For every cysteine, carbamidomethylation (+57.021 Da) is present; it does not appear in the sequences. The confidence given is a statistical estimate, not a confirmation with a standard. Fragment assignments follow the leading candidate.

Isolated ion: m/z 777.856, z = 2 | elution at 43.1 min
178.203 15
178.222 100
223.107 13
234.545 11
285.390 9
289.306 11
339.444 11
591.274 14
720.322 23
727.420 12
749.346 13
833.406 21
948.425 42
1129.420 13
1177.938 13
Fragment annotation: 591.274 = y5; 720.322 = y6; 833.406 = y7; 948.425 = y8; 223.107 = a2
Call: SYNK[GG]DLESAEER
Reliability: fairly confident
Lower-ranked matches: none in contention
Modified residues: a diglycine remnant of ubiquitin on K4; Elemental formula: C63H99N19O27; Monoisotopic mass: 1553.6958 Da; Explained intensity: 35%; Cleavages seen: 4 of 11; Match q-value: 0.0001; Measured neutral mass: 1553.697 Da; Order not fixed by the main ion series: S1-K4, S8-R12

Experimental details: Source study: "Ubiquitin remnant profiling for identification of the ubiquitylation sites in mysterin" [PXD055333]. The biological material was derived from Homo sapiens. The sample: strain: HEK293T; material: cells; genotype: mysterin RZ finger mutant (H4509A) overexpression; extract: K-ε-GG ubiquitin remnant peptide enrichment. The peptides result from digestion with trypsin. MS instrument: Orbitrap Fusion Lumos | fragmentation: HCD.